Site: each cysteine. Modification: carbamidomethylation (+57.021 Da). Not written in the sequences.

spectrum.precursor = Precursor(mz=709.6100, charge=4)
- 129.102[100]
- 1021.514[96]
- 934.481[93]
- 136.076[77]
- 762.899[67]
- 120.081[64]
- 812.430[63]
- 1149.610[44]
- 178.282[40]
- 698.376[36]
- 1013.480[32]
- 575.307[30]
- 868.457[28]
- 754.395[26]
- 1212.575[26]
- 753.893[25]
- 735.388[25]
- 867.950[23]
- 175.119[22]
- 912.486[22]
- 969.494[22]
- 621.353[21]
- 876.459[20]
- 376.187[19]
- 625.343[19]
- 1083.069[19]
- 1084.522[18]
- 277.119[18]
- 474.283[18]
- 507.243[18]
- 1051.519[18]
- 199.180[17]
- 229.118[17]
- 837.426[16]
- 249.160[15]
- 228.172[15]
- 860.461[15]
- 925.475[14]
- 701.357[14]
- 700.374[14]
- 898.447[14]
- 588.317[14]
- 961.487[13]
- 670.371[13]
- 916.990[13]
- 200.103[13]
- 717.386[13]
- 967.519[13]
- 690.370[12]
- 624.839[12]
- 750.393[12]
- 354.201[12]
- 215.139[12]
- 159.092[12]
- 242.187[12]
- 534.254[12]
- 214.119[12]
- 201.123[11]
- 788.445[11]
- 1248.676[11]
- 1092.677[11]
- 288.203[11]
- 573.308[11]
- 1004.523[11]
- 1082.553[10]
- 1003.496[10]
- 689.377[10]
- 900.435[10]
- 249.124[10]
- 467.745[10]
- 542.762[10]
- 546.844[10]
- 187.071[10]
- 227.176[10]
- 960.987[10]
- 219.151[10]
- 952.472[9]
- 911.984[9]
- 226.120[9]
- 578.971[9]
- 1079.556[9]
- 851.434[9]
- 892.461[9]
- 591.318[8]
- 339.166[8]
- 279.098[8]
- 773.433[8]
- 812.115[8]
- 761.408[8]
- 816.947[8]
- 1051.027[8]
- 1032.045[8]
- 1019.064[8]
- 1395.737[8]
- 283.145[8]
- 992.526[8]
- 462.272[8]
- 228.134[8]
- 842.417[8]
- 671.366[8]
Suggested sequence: LKMNTFYDAQVEFVKSPSEFWIR (0.99)
Monoisotopic mass: 2834.4102 Da; Matched intensity: 68%; Backbone bonds with an ion: 19 of 22; Taxon: Mus musculus; Observed mass: 2834.411 Da
Assigned peaks:
y1 175.12
y2 288.20
y3 474.28
y4 621.35
y5 750.39
y6 837.43
y7 934.48
y7²⁺ 467.75
y8 1021.51
y9 1149.61
y9²⁺ 575.31
y10 1248.68
y10²⁺ 624.84
y11 1395.74
y11²⁺ 698.38
y12²⁺ 762.90
y13²⁺ 812.43
y14²⁺ 876.46
y15²⁺ 911.98
y16²⁺ 969.49
y17²⁺ 1051.03
b2 242.19
b5 588.32
b6 735.39
b7 898.45
b8 1013.48
b8²⁺ 507.24
b9 1084.52
b9²⁺ 542.76
b10 1212.58
y8-H2O 1003.50
y11-H2O²⁺ 689.38
y12-H2O²⁺ 753.89
y14-NH3²⁺ 867.95
y16-NH3²⁺ 960.99
b9-NH3²⁺ 534.25
int. DA 187.07
int. AQ 200.10
int. VE-CO 201.12
int. QV 228.13
int. VK 228.17
int. VE 229.12
int. TF 249.12
int. EF 277.12
int. YD 279.10
int. VEF 376.19
int. FVKS 462.27
immonium F 120.08
immonium Y 136.08
immonium W 159.09
y10²⁺ 13C 625.34
y12-H2O²⁺ 13C 754.40
y14-NH3²⁺ 13C 868.46
y16-NH3²⁺ 13C 961.49
y17²⁺ 13C 1051.52

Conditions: Sample organism: Mus musculus. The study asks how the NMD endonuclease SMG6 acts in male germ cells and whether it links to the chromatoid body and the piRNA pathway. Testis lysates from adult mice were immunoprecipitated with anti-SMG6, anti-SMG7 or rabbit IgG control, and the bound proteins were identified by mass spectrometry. Sample conditions: material: chromatoid body from testis; genotype: control (Smg6 floxed, Ngn3-Cre negative); extract: DDX4 immunoprecipitation (chromatoid body isolation). Proteolytic enzyme: trypsin. Mass spectrometer LTQ Orbitrap Elite, fragmentation HCD.